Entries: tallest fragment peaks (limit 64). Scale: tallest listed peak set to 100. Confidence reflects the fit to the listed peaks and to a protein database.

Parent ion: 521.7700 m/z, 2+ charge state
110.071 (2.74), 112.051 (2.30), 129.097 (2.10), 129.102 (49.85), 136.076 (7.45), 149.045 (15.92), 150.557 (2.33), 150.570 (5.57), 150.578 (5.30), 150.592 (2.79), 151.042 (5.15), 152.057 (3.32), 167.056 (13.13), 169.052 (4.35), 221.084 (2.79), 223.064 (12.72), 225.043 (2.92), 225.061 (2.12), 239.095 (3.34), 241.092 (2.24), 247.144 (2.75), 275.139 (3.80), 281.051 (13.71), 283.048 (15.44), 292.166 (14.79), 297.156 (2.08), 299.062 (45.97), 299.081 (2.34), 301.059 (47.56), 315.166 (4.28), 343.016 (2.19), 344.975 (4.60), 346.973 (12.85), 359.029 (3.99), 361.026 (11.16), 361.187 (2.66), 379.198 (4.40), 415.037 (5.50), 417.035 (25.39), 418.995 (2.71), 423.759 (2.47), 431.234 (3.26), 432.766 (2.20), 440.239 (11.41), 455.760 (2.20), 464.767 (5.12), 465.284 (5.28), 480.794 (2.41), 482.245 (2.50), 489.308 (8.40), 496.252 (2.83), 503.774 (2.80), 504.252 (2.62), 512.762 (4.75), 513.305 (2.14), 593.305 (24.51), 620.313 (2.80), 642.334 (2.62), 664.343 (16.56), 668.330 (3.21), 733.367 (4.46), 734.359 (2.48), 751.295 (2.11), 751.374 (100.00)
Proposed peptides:
  YKSAPARSY	99%
PTMs: none
Chemical formula: C47H71N13O14
Precursor error: +1.1 ppm
Intensity explained: 34%
Cleavages seen: 6 of 8
From protein: Membrane-bound acylglycerophosphatidylinositol O-acyltransferase MBOAT7 (MBOAT7, Q96N66)
Position in protein: 333-341
Order not shown by the fragments: A6-S8
Assignments:
y4	496.252
y5	593.305
y5^2+	297.156
y6	664.343
y7	751.374
y8^2+	440.239
b2	292.166
b3	379.198
b8^2+	431.234
y7-H2O	733.367
b2-NH3	275.139
b3-H2O	361.187
p-H2O^2+	512.762
imm. Y	136.076

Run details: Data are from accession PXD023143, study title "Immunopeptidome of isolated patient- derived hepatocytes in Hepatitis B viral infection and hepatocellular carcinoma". The sample was taken from Homo sapiens. Conditions of this sample: extract: HLA-I bound peptides (immunoprecipitation). The analysis was done without digesting the sample with a protease. Fragmentation by HCD; spectra measured on Orbitrap Fusion Lumos.